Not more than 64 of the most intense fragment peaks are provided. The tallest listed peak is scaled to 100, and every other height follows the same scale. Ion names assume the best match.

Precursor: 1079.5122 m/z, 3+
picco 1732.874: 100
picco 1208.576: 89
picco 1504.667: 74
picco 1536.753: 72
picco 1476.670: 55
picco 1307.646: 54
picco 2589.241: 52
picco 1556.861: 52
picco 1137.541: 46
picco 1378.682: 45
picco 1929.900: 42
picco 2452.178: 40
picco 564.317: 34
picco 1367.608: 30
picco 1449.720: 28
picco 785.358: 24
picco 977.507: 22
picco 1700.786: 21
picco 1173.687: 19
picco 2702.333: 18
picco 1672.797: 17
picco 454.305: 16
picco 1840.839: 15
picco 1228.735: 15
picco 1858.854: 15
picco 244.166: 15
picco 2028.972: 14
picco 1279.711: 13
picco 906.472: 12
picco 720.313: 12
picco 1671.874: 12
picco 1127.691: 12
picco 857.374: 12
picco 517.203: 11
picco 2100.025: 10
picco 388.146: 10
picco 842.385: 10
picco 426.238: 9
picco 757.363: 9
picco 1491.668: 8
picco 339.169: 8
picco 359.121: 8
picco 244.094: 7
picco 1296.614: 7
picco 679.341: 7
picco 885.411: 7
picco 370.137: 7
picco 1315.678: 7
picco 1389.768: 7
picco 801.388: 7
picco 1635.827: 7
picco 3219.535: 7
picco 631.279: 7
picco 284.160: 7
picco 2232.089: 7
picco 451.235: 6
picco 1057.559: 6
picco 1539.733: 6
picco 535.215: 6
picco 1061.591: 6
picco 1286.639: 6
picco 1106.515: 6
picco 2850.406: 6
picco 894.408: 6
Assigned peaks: 451.235 is y3; 564.317 is y4; 679.341 is y5; 906.472 is y7; 977.507 is y8; 1137.541 is y9; 1208.576 is y10; 1307.646 is y11; 1378.682 is y12; 1449.720 is y13; 1536.753 is y14; 1635.827 is y15; 1732.874 is y16; 2232.089 is y21; 2452.178 is y23; 2589.241 is y24; 2702.333 is y25; 388.146 is b4; 535.215 is b5; 785.358 is b7; 842.385 is b8; 1367.608 is b13; 1504.667 is b14; 1700.786 is b16; 894.408 is b17++; 1858.854 is b18; 1929.900 is b19; 2028.972 is b20; 2100.025 is b21; 370.137 is b4-H2O; 517.203 is b5-H2O; 631.279 is b6-NH3; 885.411 is b17-H2O++; 1840.839 is b18-H2O; 757.363 is a7; 1476.670 is a14; 1672.797 is a16; 284.160 is internal-PVS; 426.238 is internal-PVSAA
Possible identities:
#1 GDNTFLHGYTFGGHPVSAAVAC[Carbamidomethyl]ANLDIFER [99%]
Mods: carbamidomethylation on C22 | Matched intensity: 79% | Bond coverage: 20 of 29 | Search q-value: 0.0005 | Organism: Streptomyces rimosus | Observed mass: 3235.515 Da

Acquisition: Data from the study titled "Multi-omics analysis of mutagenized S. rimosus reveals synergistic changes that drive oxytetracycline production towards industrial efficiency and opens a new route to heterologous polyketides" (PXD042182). The sample material stems from Streptomyces rimosus subsp. rimosus. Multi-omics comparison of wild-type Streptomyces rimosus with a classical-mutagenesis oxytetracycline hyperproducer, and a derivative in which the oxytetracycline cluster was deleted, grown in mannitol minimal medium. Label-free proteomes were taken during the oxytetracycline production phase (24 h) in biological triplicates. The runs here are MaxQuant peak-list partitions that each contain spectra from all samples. Sample conditions: material: cells. The proteins underwent trypsin digestion. The spectra were recorded on Q Exactive HF. Charge deconvolution was applied to those fragments whose charge was readable.